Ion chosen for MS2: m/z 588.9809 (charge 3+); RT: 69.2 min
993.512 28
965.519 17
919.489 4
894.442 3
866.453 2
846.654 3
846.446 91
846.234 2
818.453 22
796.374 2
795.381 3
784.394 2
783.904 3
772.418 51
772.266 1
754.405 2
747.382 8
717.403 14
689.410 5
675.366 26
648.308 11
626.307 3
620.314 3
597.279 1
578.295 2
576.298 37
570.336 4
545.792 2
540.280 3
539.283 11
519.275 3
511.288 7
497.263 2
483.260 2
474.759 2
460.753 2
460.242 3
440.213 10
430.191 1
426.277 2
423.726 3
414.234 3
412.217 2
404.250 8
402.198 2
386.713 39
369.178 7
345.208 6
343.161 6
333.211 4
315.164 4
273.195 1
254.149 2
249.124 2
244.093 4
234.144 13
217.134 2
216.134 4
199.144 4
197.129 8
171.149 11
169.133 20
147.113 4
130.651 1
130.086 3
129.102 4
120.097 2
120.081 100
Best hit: VVARGSFEFPVGDAVSK
Posterior probability: 99%
Could also be: -
Modifications: none | Formula: C80H125N21O24 | Theoretical neutral mass: 1763.9206 Da | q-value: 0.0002 | Neutral mass: 1763.921 Da | Stretches of unproven order: A3-R4, G5-S6
Marked peaks:
y1 147.113
y2 234.144
y3 333.211
y4 404.250
y5 519.275
y6 576.298
y7 675.366
y8 772.418
y8(2+) 386.713
y9 919.489
y9(2+) 460.242
y15(2+) 783.904
b2 199.144
b4 426.277
b6 570.336
b7 717.403
b8 846.446
b8(2+) 423.726
b9 993.512
b9(2+) 497.263
b10(2+) 545.792
y1-H2O 129.102
y1-NH3 130.086
y2-H2O 216.134
y8-H2O 754.405
a2 171.149
a7 689.410
a8 818.453
a9 965.519
int(PV-CO) 169.133
int(PV) 197.129
int(GDA) 244.093
int(PVG) 254.149
int(VGDA) 343.161
int(PVGD) 369.178
int(PVGDA) 440.213
int(PVGDAV) 539.283
imm F 120.081

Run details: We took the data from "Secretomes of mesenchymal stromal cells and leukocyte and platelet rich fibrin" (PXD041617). Source species: Homo sapiens. Proteins were proteolysed with trypsin. Instrument used: LTQ Orbitrap Elite. Fragmentation used: HCD.